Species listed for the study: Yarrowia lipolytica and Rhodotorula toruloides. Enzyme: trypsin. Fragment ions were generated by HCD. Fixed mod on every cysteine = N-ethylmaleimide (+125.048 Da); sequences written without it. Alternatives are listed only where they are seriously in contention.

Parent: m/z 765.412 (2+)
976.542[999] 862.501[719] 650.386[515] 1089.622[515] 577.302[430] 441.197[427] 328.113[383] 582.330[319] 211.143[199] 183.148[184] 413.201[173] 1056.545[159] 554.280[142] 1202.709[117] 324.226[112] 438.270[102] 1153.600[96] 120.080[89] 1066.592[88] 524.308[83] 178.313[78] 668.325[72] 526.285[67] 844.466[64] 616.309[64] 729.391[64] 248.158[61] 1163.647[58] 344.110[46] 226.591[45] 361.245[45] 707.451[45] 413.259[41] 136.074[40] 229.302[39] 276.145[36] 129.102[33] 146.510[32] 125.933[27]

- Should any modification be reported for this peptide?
  No, none.

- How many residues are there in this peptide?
  It has 13 residues.

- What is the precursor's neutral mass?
  Subtract 1.00728 from the m/z and multiply the result by 2: 1528.809 Da.

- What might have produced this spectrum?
  DDPLINPQLYLTK, 99%

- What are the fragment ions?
  976.542 -> y_8, 862.501 -> y_7, 650.386 -> y_11²⁺, 1089.622 -> y_9, 441.197 -> b_4, 328.113 -> b_3, 211.143 -> int(PL), 183.148 -> int(PL-CO), 413.201 -> a_4, 554.280 -> b_5, 1202.709 -> y_10, 324.226 -> int(PLI), 438.270 -> int(PLIN), 524.308 -> y_4, 668.325 -> b_6, 526.285 -> a_5, 248.158 -> y_2, 361.245 -> y_3, 136.074 -> immonium Y, 129.102 -> y_1-H2O